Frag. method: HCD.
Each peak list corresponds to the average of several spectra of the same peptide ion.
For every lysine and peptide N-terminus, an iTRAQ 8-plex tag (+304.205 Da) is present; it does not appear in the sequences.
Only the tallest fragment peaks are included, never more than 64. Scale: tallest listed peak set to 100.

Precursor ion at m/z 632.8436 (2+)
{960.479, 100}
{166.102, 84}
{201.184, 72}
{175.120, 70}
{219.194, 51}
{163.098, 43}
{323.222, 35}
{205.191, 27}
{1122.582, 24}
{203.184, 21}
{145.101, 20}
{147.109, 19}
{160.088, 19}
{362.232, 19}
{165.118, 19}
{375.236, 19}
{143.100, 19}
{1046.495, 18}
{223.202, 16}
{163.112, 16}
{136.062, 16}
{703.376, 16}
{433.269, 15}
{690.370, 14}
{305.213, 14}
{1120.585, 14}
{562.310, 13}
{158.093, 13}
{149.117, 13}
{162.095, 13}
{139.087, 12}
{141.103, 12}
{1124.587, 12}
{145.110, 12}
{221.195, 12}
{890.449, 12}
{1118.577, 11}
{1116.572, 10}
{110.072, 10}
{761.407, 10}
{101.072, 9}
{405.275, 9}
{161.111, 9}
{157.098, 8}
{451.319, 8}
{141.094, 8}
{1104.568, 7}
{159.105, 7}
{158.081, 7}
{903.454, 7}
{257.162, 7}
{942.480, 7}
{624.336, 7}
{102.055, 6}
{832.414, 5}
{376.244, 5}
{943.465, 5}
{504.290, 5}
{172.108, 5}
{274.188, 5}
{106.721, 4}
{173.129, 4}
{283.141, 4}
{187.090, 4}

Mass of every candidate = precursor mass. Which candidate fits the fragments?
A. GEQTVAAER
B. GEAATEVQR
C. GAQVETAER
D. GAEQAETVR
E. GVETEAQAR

Result: D, GAEQAETVR. The b and y ions that match come to 3 for A, 5 for B, 5 for C, 12 for D and 3 for E.

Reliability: 99%
Ion assignments: y1 at 175.120; y2 at 274.188; y3 at 375.236; y6 at 703.376; y7 at 832.414; y8 at 903.454; b1 at 362.232; b2 at 433.269; b3 at 562.310; b4 at 690.370; b5 at 761.407; b6 at 890.449; y1-NH3 at 158.093; y2-NH3 at 257.162; a2 at 405.275; parent-NH3^2 at 624.336; immonium Q at 101.072; immonium E at 102.055; tag ion at 305.213; y3 isotope at 376.244